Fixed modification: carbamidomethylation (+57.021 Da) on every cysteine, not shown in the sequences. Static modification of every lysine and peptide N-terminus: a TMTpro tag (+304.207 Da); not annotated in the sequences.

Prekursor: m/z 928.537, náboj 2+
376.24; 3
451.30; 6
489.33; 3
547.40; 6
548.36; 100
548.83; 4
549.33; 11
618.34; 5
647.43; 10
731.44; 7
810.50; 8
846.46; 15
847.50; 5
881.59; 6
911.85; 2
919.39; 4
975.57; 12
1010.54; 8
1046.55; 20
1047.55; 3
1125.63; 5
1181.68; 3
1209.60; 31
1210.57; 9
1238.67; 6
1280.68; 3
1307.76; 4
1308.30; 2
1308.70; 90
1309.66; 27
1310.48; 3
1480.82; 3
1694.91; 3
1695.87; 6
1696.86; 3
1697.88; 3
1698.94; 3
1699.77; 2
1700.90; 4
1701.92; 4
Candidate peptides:
1) ALELDEAYVPK - 99%
Calculated mass: 1855.0588 Da
Matched intensity: 86%
Bonds covered: 10 of 10
Cleavage: one end was not made by the enzyme
Peaks accounted for: 451.30 is y1, 548.36 is y2, 647.43 is y3, 810.50 is y4, 881.59 is y5, 1010.54 is y6, 1125.63 is y7, 1238.67 is y8, 1480.82 is y10, 376.24 is b1, 489.33 is b2, 618.34 is b3, 731.44 is b4, 846.46 is b5, 975.57 is b6, 1046.55 is b7, 1209.60 is b8, 1308.70 is b9, 1181.68 is a8, 1280.68 is a9, 847.50 is b5 iso1, 1047.55 is b7 iso1, 1210.57 is b8 iso1, 1309.66 is b9 iso1

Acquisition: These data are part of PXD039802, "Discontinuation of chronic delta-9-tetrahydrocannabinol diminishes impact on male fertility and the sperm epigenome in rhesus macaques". The specimen is from Macaca mulatta. Sample details: run type: fraction series; material: seminal fluid; mixed conditions: pre-THC, moderate THC, heavy THC and post-discontinuation samples plus pooled reference. Protease: trypsin. Data were collected on Orbitrap Fusion. The fragment scans are low resolution (about ±0.5 m/z).